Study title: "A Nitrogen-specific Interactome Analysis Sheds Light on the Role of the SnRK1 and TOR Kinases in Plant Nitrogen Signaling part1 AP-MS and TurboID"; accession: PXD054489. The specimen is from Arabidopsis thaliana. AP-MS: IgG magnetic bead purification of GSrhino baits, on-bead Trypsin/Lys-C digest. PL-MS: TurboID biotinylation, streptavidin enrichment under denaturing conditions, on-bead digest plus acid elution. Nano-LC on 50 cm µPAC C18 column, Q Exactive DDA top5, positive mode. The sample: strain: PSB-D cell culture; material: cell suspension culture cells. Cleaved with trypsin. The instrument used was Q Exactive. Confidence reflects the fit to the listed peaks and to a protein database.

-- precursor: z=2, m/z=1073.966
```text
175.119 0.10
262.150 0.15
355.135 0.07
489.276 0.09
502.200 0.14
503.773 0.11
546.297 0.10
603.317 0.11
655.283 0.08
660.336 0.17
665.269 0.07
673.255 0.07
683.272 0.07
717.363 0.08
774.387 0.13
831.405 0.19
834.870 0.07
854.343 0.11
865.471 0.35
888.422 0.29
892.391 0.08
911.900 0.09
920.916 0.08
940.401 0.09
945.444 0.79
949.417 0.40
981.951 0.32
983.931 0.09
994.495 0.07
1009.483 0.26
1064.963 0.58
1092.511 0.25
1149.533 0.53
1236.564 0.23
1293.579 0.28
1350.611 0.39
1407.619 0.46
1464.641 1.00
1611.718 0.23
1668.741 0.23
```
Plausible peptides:
- YSGGGGGFGGGGSGFGGGGGGGGGGLSR | 99%
Modified residues: none
Share of listed intensity explained: 78%
Observed mass: 2145.917 Da
Residues the ladder does not order: Y1-G6, G24-L26
What each peak is: y1 +R (175.119), y2 +S (262.150), y5 +GGL (489.276), y6 +G (546.297), y7 +G (603.317), y8 +G (660.336), y9 +G (717.363), y10 +G (774.387), y11 +G (831.405), y12 +G (888.422), y13 +G (945.444), y14 +F (1092.511), y15 +G (1149.533), y16 +S (1236.564), y17 +G (1293.579), y18 +G (1350.611), y19 +G (1407.619), y20 +G (1464.641), y21 +F (1611.718), y22 +G (1668.741), y22(2+) (834.870), b8 (683.272), b11 +GGG (854.343), y25-NH3(2+) (911.900), y26-NH3(2+) (940.401), y27-NH3(2+) (983.931), b8-H2O (665.269), a8 (655.283), parent-H2O(2+) (1064.963)